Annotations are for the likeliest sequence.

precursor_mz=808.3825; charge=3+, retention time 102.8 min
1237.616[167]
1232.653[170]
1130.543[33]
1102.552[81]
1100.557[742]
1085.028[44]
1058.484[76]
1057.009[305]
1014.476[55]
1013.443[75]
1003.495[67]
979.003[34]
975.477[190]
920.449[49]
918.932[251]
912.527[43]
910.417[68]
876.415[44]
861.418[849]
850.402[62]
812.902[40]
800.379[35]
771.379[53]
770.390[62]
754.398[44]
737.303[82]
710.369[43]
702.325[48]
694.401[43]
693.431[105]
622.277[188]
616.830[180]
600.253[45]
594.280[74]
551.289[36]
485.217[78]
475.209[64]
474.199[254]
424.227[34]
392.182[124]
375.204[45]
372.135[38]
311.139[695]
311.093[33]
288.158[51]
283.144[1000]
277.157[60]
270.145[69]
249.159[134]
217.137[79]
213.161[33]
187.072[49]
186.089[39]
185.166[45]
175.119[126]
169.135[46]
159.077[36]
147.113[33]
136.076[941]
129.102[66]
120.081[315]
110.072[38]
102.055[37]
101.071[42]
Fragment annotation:
- y1, 175.119
- y3, 375.204
- y9, 1003.495
- y10, 1100.557
- y11, 1237.616
- y14^2+, 812.902
- y15^2+, 861.418
- y16^2+, 918.932
- y17^2+, 975.477
- y18^2+, 1057.009
- y19^2+, 1130.543
- b2, 311.139
- b3, 474.199
- b5, 702.325
- y16-NH3^2+, 910.417
- a2, 283.144
- int GE-CO, 159.077
- int IV-CO, 185.166
- int GE, 187.072
- int IV, 213.161
- int YL-CO, 249.159
- int YL, 277.157
- int PC(cam)N, 372.135
- int YLD, 392.182
- int FYL, 424.227
- int PC(cam)NL, 485.217
- int PC(cam)NLH, 622.277
- imm(E), 102.055
- imm(H), 110.072
- imm(F), 120.081
- imm(Y), 136.076
Best candidate: YFYLDPC(cam)NLHPGEETIVAER (0.99)
Mods: carbamidomethylation on C7 | Elemental formula: C109H159N27O34S | Monoisotopic mass: 2422.1263 Da | Precursor error: -0.3 ppm | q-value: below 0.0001 | Neutral mass: 2422.126 Da | Order taken from the database: C7-L9, G12-V17, A18-E19

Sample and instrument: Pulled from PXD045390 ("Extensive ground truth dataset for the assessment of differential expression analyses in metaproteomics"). The peptides come from proteins digested with trypsin. Instrument: Orbitrap Exploris 480 (fragmentation by HCD).